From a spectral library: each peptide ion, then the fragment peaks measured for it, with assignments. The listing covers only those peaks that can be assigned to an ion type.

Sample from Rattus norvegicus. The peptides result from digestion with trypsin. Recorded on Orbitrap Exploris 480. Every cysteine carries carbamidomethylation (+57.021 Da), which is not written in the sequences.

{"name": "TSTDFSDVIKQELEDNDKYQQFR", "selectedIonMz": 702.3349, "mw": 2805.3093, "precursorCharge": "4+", "peak_list": {"120.08": [100, "imm. F"], "136.08": [39, "imm. Y"], "161.09": [26, "a(2)"], "175.12": [23, "y(1)"], "189.09": [18, "b(2)"], "322.19": [6, "y(2)"], "578.30": [8, "y(4)"], "741.37": [14, "y(5)"], "848.38": [7, "y(13)-NH3 2+"], "869.47": [6, "y(6)"], "1098.53": [10, "y(8)"], "1213.56": [9, "y(9)"], "1712.78": [6, "y(13)"], "1840.88": [10, "y(14)"], "2255.10": [15, "y(18)"], "2402.16": [5, "y(19)"], "2618.23": [12, "y(21)"]}}
Probability: 99%

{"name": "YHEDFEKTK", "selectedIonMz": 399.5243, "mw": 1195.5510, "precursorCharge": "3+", "peak_list": {"120.08": [66, "imm. F"], "129.10": [100, "y(1)-H2O"], "136.08": [67, "imm. Y"], "147.11": [19, "y(1)"], "248.16": [13, "y(2)"], "273.13": [5, "a(2)"], "301.13": [16, "b(2)"], "345.17": [13, "y(8) 3+"], "376.26": [8, "y(3)"], "430.17": [4, "b(3)"], "439.72": [5, "y(7)-H2O 2+"], "505.30": [7, "y(4)"], "545.20": [10, "b(4)"], "652.37": [7, "y(5)"], "1033.50": [10, "y(8)"]}}
Probability: 99%

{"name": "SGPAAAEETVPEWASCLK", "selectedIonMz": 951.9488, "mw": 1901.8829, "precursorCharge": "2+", "peak_list": {"129.10": [29, "y(1)-H2O"], "141.10": [6, "internal PA-CO"], "147.11": [10, "y(1)"], "155.08": [4, "internal GP"], "169.10": [8, "internal PA"], "226.12": [6, "internal GPA"], "240.13": [10, "internal PAA"], "242.11": [19, "b(3)"], "285.16": [9, "a(4)"], "311.17": [8, "internal PAAA"], "313.15": [15, "b(4)"], "356.19": [6, "a(5)"], "366.18": [22, "b(5)-H2O"], "384.19": [21, "b(5)"], "420.23": [7, "y(3)"], "437.21": [12, "b(6)-H2O"], "440.21": [4, "internal PAAAE"], "455.23": [9, "b(6)"], "484.22": [4, "internal PEWA"], "507.26": [16, "y(4)"], "578.30": [13, "y(5)"], "584.27": [6, "b(7)"], "764.38": [17, "y(6)"], "796.35": [9, "b(9)-H2O"], "814.36": [4, "b(9)"], "895.41": [7, "b(10)-H2O"], "990.47": [100, "y(8)"], "1089.54": [16, "y(9)"], "1190.59": [20, "y(10)"], "1319.63": [17, "y(11)"], "1448.67": [20, "y(12)"], "1519.71": [25, "y(13)"], "1590.75": [9, "y(14)"]}}
Probability: 99%